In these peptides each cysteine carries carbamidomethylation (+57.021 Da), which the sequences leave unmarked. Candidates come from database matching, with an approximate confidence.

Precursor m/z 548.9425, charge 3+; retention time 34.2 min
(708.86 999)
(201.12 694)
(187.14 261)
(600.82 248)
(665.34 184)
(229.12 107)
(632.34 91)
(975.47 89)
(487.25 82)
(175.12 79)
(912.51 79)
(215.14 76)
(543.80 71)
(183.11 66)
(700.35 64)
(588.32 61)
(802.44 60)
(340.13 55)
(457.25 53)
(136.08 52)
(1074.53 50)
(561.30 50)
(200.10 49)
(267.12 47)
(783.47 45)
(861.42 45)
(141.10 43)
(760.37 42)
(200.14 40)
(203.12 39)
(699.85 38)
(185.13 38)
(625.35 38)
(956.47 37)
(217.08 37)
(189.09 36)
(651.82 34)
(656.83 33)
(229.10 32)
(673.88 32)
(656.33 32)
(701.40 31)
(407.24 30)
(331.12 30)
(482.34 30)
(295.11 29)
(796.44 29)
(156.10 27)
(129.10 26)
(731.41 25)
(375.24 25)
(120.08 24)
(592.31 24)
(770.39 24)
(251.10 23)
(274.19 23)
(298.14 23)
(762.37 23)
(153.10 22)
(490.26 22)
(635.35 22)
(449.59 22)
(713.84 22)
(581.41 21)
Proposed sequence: DLSENLCSLRPNAR 99%
Modifications: only the fixed ones
Chemical formula: C66H113N23O24S
Error: +0.4 ppm
Matched intensity: 60%
Taxon: Photorhabdus laumondii
Precursor neutral mass: 1643.806 Da
Residues the ladder does not order: D1-L2, S8-R10, P11-A13
Peaks accounted for: y1 = 175.12; y4 = 457.25; y7^2+ = 407.24; y8^2+ = 487.25; y9^2+ = 543.80; y10^2+ = 600.82; y11^2+ = 665.34; y12^2+ = 708.86; b2 = 229.12; y7-NH3 = 796.44; y8-NH3 = 956.47; y10-NH3^2+ = 592.31; y11-H2O^2+ = 656.33; y11-NH3^2+ = 656.83; y12-H2O^2+ = 699.85; b3-H2O = 298.14; a2 = 201.12; int. SE-CO = 189.09; int. SE = 217.08; int. SEN = 331.12; y12-H2O^2+ 13C = 700.35

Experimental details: Sample source (organism): Photorhabdus laumondii. The enzyme used for digestion was trypsin. The data come from Q Exactive.